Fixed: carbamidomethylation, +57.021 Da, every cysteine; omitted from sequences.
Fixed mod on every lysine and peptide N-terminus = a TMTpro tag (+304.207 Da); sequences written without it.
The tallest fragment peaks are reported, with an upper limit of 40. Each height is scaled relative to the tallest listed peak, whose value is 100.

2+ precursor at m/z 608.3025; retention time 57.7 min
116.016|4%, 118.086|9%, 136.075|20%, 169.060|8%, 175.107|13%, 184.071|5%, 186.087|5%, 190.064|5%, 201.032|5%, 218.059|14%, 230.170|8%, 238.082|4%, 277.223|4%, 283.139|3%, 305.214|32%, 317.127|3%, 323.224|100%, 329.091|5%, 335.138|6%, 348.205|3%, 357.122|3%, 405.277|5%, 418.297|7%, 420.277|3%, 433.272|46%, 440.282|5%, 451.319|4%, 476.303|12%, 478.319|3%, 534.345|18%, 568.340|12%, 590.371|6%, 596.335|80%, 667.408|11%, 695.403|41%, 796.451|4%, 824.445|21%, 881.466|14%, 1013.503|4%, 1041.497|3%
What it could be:
1. QYVQ[+0.9840]GCGV, 0.99
Mods: deamidation on Q4
Calculated monoisotopic mass: 1214.5926 Da
Intensity explained: 61%
Protein's organism: Homo sapiens
Order taken from the database: none
What each peak is: 118.086 y(1)+, 175.107 y(2)+, 335.138 y(3)+, 433.272 b(1)+, 596.335 b(2)+, 695.403 b(3)+, 824.445 b(4)+, 881.466 b(5)+, 1041.497 b(6)+, 317.127 y(3)-H2O+, 405.277 a(1)+, 568.340 a(2)+, 667.408 a(3)+, 796.451 a(4)+, 1013.503 a(6)+, 190.064 int GC-CO, 218.059 int GC, 136.075 Imm-Y, 305.214 intact tag

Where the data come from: The sample derives from Homo sapiens. The proteins had been digested by trypsin. MS instrument: Orbitrap Exploris 480 | fragmentation: HCD.